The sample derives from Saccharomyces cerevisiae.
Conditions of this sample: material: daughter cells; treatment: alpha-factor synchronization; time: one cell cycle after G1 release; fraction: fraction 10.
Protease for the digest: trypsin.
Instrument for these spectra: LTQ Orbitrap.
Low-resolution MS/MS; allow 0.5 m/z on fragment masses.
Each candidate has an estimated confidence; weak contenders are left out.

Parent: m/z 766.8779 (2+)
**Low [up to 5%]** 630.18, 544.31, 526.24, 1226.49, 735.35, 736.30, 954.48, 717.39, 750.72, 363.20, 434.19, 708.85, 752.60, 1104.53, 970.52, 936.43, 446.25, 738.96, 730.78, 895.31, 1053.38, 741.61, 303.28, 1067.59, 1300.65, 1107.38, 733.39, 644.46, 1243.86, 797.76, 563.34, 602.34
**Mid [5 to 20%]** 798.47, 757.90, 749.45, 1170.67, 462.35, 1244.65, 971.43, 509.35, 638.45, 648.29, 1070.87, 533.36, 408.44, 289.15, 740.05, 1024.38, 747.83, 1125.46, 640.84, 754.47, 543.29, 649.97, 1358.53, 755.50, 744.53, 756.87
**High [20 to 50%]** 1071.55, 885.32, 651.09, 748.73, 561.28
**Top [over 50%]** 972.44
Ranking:
1. FSQVVSSC[Carbamidomethyl]ETLNR[Label:13C(6)]	confident, 99%
PTMs: carbamidomethylation on C8 and a heavy SILAC label on R13
Source protein: Uncharacterized protein YGR111W (YGR111W, P53265)
Taxon: Saccharomyces cerevisiae
Precursor neutral mass: 1531.741 Da
Matched peaks:
| m/z | ion |
|---|---|
| 363.20 | b3 |
| 408.44 | y3 |
| 462.35 | b4 |
| 509.35 | y4 |
| 533.36 | a5 |
| 543.29 | b5-H2O |
| 561.28 | b5 |
| 638.45 | y5 |
| 648.29 | b6 |
| 649.97 | y11^2 |
| 717.39 | b7-H2O |
| 735.35 | b7 |
| 757.90 | precursor-H2O^2 |
| 798.47 | y6 |
| 885.32 | y7 |
| 895.31 | b8 |
| 954.48 | y8-H2O |
| 972.44 | y8 |
| 1024.38 | b9 |
| 1071.55 | y9 |
| 1107.38 | b10-H2O |
| 1125.46 | b10 |
| 1170.67 | y10 |